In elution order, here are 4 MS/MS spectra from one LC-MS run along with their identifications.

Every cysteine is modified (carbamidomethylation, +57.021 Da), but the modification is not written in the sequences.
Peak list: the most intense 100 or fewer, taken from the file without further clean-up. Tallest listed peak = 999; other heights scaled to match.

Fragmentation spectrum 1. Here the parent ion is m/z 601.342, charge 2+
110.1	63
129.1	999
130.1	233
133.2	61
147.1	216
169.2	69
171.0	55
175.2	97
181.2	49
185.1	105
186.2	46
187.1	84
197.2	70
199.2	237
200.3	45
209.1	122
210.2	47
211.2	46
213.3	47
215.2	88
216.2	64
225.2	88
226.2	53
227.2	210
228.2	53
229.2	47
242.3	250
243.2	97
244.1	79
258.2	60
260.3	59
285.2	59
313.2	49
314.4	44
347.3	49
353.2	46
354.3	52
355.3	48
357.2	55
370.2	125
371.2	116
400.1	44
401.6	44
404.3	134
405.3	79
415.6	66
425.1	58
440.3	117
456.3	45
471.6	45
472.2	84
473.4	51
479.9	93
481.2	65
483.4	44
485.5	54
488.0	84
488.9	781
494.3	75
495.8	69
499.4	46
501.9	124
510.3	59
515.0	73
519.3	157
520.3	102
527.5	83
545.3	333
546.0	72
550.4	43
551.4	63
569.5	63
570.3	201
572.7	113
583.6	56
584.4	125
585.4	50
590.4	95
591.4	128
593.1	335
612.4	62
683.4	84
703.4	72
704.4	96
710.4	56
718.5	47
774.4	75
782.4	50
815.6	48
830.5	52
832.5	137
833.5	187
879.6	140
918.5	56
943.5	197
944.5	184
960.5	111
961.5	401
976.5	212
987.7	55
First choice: LKQELAN(deam)GSLK [fairly high]
Mods: deamidation on N7
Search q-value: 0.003
Measured neutral mass: 1200.669 Da
Order taken from the database: L1-K2
Peak annotations: 129.1 [y1-H2O] | 147.1 [y1] | 225.2 [b2-NH3] | 242.3 [b2] | 260.3 [y2] | 347.3 [y3] | 353.2 [b3-NH3] | 370.2 [b3] | 404.3 [y4] | 499.4 [b4] | 519.3 [y5] | 584.4 [a5] | 590.4 [y6] | 612.4 [b5] | 683.4 [b6] | 703.4 [y7] | 832.5 [y8] | 943.5 [y9-NH3] | 960.5 [y9]

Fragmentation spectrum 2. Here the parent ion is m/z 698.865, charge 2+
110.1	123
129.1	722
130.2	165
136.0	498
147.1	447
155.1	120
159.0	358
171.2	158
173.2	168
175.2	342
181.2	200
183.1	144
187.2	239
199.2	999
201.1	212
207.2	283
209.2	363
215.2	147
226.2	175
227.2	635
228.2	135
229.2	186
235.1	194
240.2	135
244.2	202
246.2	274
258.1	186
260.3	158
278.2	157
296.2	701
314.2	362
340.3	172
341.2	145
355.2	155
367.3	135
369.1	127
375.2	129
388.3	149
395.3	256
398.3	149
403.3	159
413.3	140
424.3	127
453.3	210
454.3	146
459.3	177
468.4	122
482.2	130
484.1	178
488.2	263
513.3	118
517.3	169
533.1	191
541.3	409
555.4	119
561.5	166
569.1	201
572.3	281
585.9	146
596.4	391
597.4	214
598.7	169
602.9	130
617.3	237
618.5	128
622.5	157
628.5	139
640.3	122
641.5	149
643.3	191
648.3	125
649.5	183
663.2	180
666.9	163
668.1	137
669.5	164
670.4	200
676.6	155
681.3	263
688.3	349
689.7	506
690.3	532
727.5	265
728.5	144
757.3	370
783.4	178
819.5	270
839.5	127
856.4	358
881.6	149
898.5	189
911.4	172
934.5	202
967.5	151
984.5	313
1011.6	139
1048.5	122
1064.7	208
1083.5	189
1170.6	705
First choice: (+26)-VTSVQEMHAQIK [fairly high]
Mods: an acetaldehyde adduct on the N-terminus
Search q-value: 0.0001
Measured neutral mass: 1395.715 Da
Order taken from the database: V1-T2
Peak annotations: 110.1 [immonium H] | 129.1 [y1-H2O] | 147.1 [y1] | 199.2 [a2] | 209.2 [b2-H2O] | 227.2 [b2] | 260.3 [y2] | 296.2 [b3-H2O] | 314.2 [b3] | 388.3 [y3] | 395.3 [b4-H2O] | 413.3 [b4] | 459.3 [y4] | 513.3 [a5] | 541.3 [b5] | 585.9 [y10²⁺] | 596.4 [y5] | 670.4 [b6] | 690.3 [parent-H2O²⁺] | 727.5 [y6] | 728.5 [y6 13C] | 783.4 [b7-H2O] | 839.5 [y7-NH3] | 856.4 [y7] | 967.5 [y8-NH3] | 984.5 [y8] | 1083.5 [y9] | 1170.6 [y10]

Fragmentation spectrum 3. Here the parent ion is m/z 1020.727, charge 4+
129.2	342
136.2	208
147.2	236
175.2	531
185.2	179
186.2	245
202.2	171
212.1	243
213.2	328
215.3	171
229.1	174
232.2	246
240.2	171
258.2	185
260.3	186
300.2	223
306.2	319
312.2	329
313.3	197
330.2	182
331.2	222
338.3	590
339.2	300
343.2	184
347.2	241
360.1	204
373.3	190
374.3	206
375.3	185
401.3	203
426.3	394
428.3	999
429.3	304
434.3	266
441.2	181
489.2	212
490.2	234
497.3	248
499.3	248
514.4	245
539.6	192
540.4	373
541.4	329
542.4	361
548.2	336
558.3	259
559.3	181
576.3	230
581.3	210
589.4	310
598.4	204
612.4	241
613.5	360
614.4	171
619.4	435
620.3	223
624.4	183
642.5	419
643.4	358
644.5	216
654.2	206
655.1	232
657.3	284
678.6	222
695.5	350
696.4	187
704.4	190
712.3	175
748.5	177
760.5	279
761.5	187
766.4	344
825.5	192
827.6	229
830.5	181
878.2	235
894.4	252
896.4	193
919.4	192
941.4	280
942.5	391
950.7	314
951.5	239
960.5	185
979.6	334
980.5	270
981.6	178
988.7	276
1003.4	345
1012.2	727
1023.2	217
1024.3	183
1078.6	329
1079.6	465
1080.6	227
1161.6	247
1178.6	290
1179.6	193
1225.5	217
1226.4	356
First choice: KLWLTPSQQTDGINPDVNATPGGYNSVSDEQM(ox)ANQMR selected as M+1 [fairly high]
Mods: oxidation on M32
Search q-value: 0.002
Protein's organism: Salmonella phage
Measured neutral mass: 4078.879 Da (M+1 peak)
Order taken from the database: K1-W3, L4-T5, P6-G12, I13-T20, P21-V27, S28-E30
Peak annotations: 136.2 [immonium Y] | 175.2 [y1] | 306.2 [y2] | 428.3 [b3] | 429.3 [b3 13C] | 434.3 [y3] | 548.2 [y4] | 613.5 [y10²⁺] | 619.4 [y5] | 620.3 [y5 13C] | 624.4 [b5-H2O] | 642.5 [b5] | 678.6 [b12²⁺] | 766.4 [y6] | 894.4 [y7] | 950.7 [y17²⁺] | 1225.5 [y10]

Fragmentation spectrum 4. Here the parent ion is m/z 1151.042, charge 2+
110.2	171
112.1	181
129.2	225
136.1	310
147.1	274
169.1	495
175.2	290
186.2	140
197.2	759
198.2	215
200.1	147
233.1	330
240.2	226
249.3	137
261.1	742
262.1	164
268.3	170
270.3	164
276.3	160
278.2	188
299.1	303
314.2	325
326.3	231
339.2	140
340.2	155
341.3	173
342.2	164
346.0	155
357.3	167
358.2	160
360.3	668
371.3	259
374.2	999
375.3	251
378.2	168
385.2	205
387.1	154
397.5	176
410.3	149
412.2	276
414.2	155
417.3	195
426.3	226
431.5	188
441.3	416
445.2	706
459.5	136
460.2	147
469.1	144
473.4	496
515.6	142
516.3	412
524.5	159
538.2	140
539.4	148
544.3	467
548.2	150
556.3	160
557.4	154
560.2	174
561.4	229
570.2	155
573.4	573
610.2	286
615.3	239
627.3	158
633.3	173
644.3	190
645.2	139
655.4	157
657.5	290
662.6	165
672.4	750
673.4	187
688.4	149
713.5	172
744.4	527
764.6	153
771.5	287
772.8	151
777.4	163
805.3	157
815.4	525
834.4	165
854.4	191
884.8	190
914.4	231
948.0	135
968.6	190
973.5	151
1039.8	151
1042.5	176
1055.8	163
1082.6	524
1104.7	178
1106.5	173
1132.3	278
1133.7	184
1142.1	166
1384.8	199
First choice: VPYIAQVM(ox)N(deam)DAPAVASTDYMK [fairly high]; alternatively VPYIAQ(deam)VM(ox)NDAPAVASTDYMK [very low]
Too few site-determining ions to place the modification firmly.
Mods: oxidation on M8 and deamidation on N9
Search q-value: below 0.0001
Measured neutral mass: 2300.069 Da
Order taken from the database: V1-P2, M8-A11, P12-A13
Peak annotations (first sequence): 129.2 [y1-H2O] | 136.1 [immonium Y] | 147.1 [y1] | 169.1 [a2] | 197.2 [b2] | 278.2 [y2] | 360.3 [b3] | 441.3 [y3] | 473.4 [b4] | 544.3 [b5] | 556.3 [y4] | 655.4 [b6-NH3] | 657.5 [y5] | 672.4 [b6] | 673.4 [b6 13C] | 744.4 [y6] | 771.5 [b7] | 815.4 [y7] | 914.4 [y8] | 1082.6 [y10] | 1142.1 [parent-H2O²⁺]

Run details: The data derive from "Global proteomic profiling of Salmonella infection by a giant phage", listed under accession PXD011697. The sample originates from Salmonella phage SPN3US. The digest was prepared with trypsin. Acquired on Orbitrap Fusion Lumos. Low-resolution MS/MS; allow 0.5 m/z on fragment masses.